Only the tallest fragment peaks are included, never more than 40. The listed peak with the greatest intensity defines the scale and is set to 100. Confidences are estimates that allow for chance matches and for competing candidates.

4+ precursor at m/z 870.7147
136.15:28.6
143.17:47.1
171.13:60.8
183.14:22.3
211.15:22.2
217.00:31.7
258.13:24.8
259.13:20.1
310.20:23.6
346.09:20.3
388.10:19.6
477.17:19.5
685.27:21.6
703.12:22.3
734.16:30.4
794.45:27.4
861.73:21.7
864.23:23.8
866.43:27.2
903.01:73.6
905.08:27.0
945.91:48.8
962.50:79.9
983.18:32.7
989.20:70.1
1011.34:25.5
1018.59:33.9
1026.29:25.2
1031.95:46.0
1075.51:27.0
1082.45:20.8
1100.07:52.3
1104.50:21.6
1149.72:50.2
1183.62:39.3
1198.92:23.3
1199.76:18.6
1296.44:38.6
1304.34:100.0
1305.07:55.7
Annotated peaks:
y4 477.17
y10 1082.45
y11 +T 1183.62
y18++ 962.50
y19++ +L 1018.59
y20++ +Y 1100.07
y20+++ 734.16
y21++ +V 1149.72
y24++ +PLV 1304.34
y25+++ +V 903.01
y26+++ +E 945.91
y27+++ +E 989.20
y28+++ +E 1031.95
b2 +VA 171.13
b3 +S 258.13
a2 143.17
precursor-H2O++++ 866.43
imm Y 136.15
Best candidate: VASEEEEVPLVVYLKENAALLTANGLHLSQSR (99%)
Modified residues: none; Matched intensity: 60%; Backbone bonds with an ion: 14 of 31; Protein match: Synaptopodin (Synpo, Q8CC35); Organism: Mus musculus; Neutral mass: 3478.830 Da

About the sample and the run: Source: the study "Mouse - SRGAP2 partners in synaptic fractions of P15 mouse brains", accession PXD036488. Taxonomy: Mus musculus. Synaptic membranes were prepared by subcellular fractionation and solubilised in CHAPS, then co-immunoprecipitated with antibody cross-linked to protein G magnetic beads. Proteins were digested on the beads with trypsin/LysC and desalted on C18 StageTips. LC-MS/MS was run on an Orbitrap Fusion. The sample: strain: Swiss; material: brain synaptic membrane fraction; time: postnatal day 15; extract: co-immunoprecipitation, on-bead tryptic digest. The proteins had been digested by trypsin. Instrument: Orbitrap Fusion; fragmentation: HCD. The fragment scans are low resolution (about ±0.5 m/z).